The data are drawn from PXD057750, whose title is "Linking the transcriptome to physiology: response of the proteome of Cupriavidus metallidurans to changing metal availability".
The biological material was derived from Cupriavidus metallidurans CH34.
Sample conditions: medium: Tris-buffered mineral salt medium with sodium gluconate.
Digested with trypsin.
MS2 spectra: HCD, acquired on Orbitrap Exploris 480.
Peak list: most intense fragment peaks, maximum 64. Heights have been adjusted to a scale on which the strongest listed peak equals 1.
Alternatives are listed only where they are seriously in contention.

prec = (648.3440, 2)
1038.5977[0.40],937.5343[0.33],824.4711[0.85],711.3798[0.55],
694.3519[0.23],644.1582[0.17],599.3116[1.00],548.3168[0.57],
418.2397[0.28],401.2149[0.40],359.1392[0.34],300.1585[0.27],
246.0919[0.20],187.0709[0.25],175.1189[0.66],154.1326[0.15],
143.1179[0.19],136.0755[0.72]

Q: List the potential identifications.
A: C(+57.02)PTILYPYLR (confidence 99%)

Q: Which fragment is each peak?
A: 136.0755 is imm Y, 175.1189 is y(1), 359.1392 is b(3), 548.3168 is y(4), 694.3519 is y(5)-NH3, 711.3798 is y(5), 824.4711 is y(6), 937.5343 is y(7), 1038.5977 is y(8)